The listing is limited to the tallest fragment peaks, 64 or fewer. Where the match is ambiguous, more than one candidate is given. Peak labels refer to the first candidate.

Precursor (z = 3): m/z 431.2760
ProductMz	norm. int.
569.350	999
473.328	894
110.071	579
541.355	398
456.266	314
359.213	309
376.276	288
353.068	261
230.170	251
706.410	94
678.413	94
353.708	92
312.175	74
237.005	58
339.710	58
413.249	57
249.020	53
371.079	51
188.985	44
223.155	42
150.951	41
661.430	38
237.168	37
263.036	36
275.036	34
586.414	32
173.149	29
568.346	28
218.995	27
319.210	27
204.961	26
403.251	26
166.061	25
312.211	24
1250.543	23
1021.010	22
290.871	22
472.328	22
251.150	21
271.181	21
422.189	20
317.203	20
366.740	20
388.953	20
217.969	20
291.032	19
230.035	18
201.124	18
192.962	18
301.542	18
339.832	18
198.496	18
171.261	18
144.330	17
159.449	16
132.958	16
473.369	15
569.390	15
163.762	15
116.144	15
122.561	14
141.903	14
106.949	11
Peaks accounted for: 376.276 = y1 +K(+229.16); 473.328 = y2 +P; 237.168 = y2^2; 586.414 = y3 +I; 359.213 = b1 +(+229.16)-E; 456.266 = b2 +P; 569.350 = b3 +I; 706.410 = b4 +H; 353.708 = b4^2; 569.390 = y3-NH3; 541.355 = a3; 678.413 = a4; 223.155 = internal IH-CO; 251.150 = internal IH; 110.071 = Imm-H; 230.170 = cleaved tag
Peptide: (+229.16)-EPIHIPK(+229.16) [almost certain, 99%]
Mods: a TMT 6/10/11-plex tag on the N-terminus and a TMT 6/10/11-plex tag on K7 | Intensity explained: 75% | Organism: Canis lupus

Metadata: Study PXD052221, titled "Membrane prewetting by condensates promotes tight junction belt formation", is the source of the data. The sample is from Canis lupus familiaris. The sample: strain: MDCK-II. Digestion enzyme: trypsin. The mass spectrometer was Orbitrap Fusion Lumos.